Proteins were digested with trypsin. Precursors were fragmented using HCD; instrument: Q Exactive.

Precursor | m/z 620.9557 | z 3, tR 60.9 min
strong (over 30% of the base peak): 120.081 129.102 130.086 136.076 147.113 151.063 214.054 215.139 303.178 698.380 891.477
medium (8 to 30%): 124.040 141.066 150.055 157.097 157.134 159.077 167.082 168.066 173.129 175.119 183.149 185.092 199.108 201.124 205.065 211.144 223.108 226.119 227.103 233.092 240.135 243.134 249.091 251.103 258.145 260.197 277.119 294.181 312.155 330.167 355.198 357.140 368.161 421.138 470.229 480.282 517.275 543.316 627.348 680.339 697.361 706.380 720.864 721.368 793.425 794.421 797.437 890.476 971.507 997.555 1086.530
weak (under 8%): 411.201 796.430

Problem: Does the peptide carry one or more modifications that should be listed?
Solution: Yes, this peptide carries oxidation on M2 and carbamidomethylation on C9.

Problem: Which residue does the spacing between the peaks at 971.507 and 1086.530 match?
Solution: The gap equals 115.023 and corresponds to aspartate (D), which has a residue mass of 115.027.

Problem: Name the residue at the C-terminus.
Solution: Lysine [K].

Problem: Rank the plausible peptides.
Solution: {"TM[Oxidation]GDPEKDC[Carbamidomethyl]LAFGYLK": "very high"}

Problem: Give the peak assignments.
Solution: 136.08 (Y immonium); 129.10 (y1-H2O); 120.08 (F immonium); 147.11 (y1); 130.09 (y1-NH3); 185.09 (b2-CH4SO); 260.20 (y2); 627.35 (y5); 480.28 (y4); 249.09 (b2); 355.20 (int PEK); 1086.53 (y9); 368.16 (int FGY); 721.37 (y12++ iso1); 421.14 (b4); 470.23 (int DPEK); 720.86 (y12++); 971.51 (y8); 357.14 (b4-CH4SO)

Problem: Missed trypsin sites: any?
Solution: The missed-cleavage count is 1, with no cut after K7.

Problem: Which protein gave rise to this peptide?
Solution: Lipoprotein (TDE_0324, Q73QW9), residues 50 to 65.

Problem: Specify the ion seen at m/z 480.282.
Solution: You are looking at y4 at m/z 480.282, which corresponds to the last 4 residues (GYLK), charge 1+.

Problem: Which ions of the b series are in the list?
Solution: b2 and b4.